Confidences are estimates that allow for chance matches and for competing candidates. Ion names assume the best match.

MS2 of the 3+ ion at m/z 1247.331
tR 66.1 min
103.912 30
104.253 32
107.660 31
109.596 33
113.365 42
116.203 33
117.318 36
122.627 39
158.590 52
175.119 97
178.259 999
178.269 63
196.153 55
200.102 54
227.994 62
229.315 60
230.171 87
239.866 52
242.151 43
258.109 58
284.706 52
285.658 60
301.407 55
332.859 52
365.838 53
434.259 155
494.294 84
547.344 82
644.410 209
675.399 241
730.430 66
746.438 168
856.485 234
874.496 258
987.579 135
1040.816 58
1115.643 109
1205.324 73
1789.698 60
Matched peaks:
175.119 → y1 +R
644.410 → y6
856.485 → y8 +PD
434.259 → b1 +[TMTpro]-E
547.344 → b2 +L
675.399 → b3 +Q
746.438 → b4 +A
874.496 → b5 +Q
987.579 → b6 +L
1115.643 → b7 +Q
200.102 → int(QA)
242.151 → int(LQ)
258.109 → int(QE)
Potential peptides: {"[TMTpro]-ELQAQLQEQQVQVEM[Oxidation]DM[Oxidation]SK[TMTpro]PDLTAALR": "probable"}
Monoisotopic mass: 3738.9418 Da
Share of listed intensity explained: 44%
Cleavages seen: 10 of 26
Protein match: Desmin (Des, P31001)
Location: 248-274
Organism: Mus musculus
Order not shown by the fragments: E8-K19, P20-D21, L22-L26

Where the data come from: The sample originates from Mus musculus. Conditions of this sample: material: heart. The protein sample was treated with trypsin for digestion. Acquisition details: instrument Orbitrap Fusion Lumos, fragmentation HCD.